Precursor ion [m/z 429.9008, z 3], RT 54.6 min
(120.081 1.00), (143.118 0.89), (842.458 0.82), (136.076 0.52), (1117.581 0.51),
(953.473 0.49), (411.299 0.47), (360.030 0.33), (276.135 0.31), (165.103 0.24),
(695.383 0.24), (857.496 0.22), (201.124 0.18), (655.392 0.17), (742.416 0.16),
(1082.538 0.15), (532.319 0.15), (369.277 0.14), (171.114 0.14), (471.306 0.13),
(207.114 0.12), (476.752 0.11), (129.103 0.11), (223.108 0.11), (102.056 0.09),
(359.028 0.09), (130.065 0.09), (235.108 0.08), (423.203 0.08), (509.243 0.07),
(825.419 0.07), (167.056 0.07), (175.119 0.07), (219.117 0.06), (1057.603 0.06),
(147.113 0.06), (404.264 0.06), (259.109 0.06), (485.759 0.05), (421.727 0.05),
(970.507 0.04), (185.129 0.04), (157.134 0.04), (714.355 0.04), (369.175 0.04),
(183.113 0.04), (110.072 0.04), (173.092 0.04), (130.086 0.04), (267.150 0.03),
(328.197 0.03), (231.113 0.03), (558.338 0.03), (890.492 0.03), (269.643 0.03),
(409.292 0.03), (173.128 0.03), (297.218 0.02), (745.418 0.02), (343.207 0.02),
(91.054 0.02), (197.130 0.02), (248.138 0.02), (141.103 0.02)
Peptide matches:
1. AVFQFYQRTK (0.99)
Modified residues: none | Chemical formula: C61H90N16O15 | Calculated mass: 1286.6772 Da | Precursor error: +2.6 ppm | Backbone bonds with an ion: 7 of 9 | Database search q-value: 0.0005
Fragment ions: 120.081 = Imm-F, 129.103 = y1-H2O, 130.086 = y1-NH3, 136.076 = Imm-Y, 143.118 = a2, 147.113 = y1, 171.114 = b2, 248.138 = internal FQ-CO, 276.135 = internal FQ, 404.264 = y3, 421.727 = y6++, 423.203 = internal FQF, 476.752 = y7-H2O++, 485.759 = y7++, 532.319 = y4, 695.383 = y5, 825.419 = y6-NH3, 842.458 = y6, 953.473 = y7-NH3, 970.507 = y7, 1117.581 = y8

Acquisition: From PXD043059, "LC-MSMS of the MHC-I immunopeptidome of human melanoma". Biological source: Homo sapiens. Conditions of this sample: extract: MHC class I immunoprecipitated peptides. There was no protease digestion in this experiment. The instrument in this experiment was orbitrap.